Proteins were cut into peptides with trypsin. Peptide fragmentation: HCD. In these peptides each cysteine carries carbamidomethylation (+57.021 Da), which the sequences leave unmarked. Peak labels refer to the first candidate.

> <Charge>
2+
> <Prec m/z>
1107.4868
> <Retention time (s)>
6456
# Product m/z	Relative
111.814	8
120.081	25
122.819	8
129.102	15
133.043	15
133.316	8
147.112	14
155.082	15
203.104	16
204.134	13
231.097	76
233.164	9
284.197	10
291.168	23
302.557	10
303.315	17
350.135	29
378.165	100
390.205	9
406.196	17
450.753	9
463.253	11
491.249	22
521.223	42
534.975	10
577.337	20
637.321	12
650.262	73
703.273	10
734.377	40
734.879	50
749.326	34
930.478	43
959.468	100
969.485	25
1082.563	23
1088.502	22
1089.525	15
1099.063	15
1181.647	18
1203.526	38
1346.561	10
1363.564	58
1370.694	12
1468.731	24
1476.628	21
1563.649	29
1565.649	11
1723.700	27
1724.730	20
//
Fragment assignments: y1 (147.112) | y2 (204.134) | y3 (291.168) | y4 (406.196) | y5 (521.223) | y6 (650.262) | y7 (749.326) | y9 (959.468) | y10 (1088.502) | y11 (1203.526) | y12 (1363.564) | y13 (1476.628) | y15 (1723.700) | b2 (231.097) | b3 (378.165) | b4 (491.249) | y1-H2O (129.102) | y12-NH3 (1346.561) | a2 (203.104) | a4 (463.253) | immonium F (120.081) | immonium C(cam) (133.043)
Interpretation: TEFLCSLCDEPLVEDDSGK (0.99)
Modified residues: only the fixed ones | Chemical formula: C92H144N22O37S2 | Calculated mass: 2212.9504 Da | Bond coverage: 15 of 18 | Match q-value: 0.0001 | Observed mass: 2212.959 Da | Residues the ladder does not order: T1-E2, C5-S6, P11-L12